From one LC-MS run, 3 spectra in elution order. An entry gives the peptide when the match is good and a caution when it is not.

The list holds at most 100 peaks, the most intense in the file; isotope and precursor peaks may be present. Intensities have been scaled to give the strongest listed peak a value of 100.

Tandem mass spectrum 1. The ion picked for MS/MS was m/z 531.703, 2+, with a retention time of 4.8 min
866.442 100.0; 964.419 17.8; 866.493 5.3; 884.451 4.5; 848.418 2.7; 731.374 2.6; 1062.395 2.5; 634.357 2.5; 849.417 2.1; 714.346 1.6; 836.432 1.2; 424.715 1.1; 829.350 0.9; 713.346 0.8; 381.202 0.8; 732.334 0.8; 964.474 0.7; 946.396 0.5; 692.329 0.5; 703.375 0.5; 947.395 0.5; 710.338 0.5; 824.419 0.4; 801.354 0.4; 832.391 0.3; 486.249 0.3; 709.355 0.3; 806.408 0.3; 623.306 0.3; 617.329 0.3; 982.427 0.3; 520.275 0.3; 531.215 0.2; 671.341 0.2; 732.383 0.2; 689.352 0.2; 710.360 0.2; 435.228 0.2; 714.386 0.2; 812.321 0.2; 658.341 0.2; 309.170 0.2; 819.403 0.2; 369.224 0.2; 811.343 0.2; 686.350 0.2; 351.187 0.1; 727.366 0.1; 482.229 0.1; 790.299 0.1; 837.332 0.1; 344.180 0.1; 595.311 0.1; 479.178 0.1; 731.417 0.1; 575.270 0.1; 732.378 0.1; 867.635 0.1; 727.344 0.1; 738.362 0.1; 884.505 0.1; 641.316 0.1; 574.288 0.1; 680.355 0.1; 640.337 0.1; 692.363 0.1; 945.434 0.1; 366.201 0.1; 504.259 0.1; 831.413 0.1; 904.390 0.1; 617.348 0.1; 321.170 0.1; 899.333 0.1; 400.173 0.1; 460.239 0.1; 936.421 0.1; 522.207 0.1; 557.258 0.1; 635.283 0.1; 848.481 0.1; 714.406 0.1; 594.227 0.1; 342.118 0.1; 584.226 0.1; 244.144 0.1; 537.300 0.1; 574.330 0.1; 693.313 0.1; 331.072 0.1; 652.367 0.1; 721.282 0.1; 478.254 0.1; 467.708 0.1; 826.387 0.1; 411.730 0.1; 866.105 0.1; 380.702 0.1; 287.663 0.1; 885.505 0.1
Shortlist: {"YS[+79.9663]PRHS[+79.9663]R": "outside chance, 30%", "Y[+79.9663]S[+79.9663]PRHSR": "outside chance, 20%", "Y[+79.9663]SPRHS[+79.9663]R": "outside chance, 10%"}
The doubt is over which residue is modified.
Fragment ions, assuming the first:
y2 342.118
y3 479.178
y4 635.283
y5 732.334
y6 899.333
b2 331.072
b4 584.226
b5 721.282
y2-H3PO4 244.144
y3-H3PO4 381.202
y4-H3PO4 537.300
y5-H3PO4 634.357
y6-H3PO4 801.354
b4-H3PO4 486.249
b5-H3PO4 623.306
b6-H3PO4 790.299
precursor 1062.395

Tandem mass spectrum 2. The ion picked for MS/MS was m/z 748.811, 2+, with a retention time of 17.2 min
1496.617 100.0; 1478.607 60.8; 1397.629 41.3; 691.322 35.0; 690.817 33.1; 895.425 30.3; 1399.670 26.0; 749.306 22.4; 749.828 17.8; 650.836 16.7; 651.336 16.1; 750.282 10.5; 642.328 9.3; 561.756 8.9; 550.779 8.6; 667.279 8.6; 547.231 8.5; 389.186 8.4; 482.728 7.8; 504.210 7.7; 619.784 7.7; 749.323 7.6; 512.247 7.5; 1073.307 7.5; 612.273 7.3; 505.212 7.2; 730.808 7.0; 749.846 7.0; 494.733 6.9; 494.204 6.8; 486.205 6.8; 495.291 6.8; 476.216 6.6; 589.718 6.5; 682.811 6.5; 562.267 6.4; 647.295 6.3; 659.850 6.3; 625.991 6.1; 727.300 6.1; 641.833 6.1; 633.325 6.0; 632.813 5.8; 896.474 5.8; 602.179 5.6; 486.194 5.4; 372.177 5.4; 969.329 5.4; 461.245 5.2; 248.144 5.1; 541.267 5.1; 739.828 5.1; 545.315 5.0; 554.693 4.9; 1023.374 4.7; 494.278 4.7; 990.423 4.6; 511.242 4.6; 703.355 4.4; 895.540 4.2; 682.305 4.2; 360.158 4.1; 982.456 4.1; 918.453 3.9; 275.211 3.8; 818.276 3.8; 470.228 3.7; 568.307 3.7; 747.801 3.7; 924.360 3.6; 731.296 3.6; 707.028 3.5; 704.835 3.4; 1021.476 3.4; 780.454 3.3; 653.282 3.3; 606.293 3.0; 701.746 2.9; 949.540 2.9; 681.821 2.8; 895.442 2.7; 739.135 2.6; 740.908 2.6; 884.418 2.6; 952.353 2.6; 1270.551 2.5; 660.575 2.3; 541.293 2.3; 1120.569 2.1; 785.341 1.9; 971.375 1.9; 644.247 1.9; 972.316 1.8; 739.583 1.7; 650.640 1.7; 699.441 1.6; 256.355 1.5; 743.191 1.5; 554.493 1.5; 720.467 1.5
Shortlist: {"EFTGS[+79.9663]PPSS[+79.9663]ATKK": "uncertain, 45%", "EFTGS[+79.9663]PPSSAT[+79.9663]KK": "outside chance, 20%", "EFTGS[+79.9663]PPS[+79.9663]SATKK": "outside chance, 15%"}
The doubt is over which residue is modified.
Organism: Homo sapiens
Fragment ions, assuming the first:
y2 275.211
y8 895.425
b5 602.179
y9-H3PO4(2+) 482.728
y10-H3PO4 1021.476
y10-H3PO4(2+) 511.242
y11-H3PO4(2+) 561.756
b3-H2O 360.158
b5-H3PO4 504.210
b8-H3PO4 785.341
b9-H3PO4 952.353
b10-H3PO4 1023.374

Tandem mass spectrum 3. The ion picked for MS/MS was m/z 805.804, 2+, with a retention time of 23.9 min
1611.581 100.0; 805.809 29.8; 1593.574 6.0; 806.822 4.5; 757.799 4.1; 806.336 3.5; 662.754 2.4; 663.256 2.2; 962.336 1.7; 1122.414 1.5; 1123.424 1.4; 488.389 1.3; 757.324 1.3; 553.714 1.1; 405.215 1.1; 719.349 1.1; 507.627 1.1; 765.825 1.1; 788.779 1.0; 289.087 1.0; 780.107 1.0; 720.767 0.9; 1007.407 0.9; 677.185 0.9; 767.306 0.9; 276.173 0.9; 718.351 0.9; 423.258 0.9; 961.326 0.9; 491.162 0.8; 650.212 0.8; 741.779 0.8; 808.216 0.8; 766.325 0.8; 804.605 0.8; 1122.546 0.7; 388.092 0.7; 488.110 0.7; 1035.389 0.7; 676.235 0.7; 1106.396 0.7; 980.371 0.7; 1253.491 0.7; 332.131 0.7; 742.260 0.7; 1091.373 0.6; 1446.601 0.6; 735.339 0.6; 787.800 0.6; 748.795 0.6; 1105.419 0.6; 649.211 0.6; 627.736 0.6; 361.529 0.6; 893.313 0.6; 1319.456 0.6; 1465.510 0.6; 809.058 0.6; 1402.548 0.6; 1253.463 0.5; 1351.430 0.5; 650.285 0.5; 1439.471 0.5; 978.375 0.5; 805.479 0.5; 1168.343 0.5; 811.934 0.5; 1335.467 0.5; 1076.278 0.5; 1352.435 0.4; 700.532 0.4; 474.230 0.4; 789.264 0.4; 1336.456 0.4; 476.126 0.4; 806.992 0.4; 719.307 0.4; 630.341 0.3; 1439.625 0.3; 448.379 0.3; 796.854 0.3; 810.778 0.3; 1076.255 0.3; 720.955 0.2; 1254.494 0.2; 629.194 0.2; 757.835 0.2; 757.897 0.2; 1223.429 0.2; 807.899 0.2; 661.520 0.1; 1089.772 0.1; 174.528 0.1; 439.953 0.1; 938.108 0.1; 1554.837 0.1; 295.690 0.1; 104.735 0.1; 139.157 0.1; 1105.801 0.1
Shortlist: {"KFEDEY[+79.9663]SEY[+79.9663]LK": "outside chance, 30%", "KFEDEY[+79.9663]S[+79.9663]EYLK": "outside chance, 15%", "KFEDEYS[+79.9663]EY[+79.9663]LK": "outside chance, 15%"}
The doubt is over which residue is modified.
Fragment ions, assuming the first:
y5 719.307
y6 962.336
y7 1091.373
y9 1335.467
b2 276.173
b3 405.215
b9 1351.430
y10-NH3 1465.510
b7-H2O 961.326
precursor(2+) 805.809
b9+i 1352.435

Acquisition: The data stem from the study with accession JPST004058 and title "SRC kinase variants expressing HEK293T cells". Organism of origin: Homo sapiens. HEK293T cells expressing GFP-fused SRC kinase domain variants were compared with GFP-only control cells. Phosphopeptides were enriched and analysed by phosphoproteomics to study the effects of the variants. Sample details: strain: HEK293T; material: cell lysate; extract: TiO2 phosphopeptide enrichment. The sample was digested using trypsin.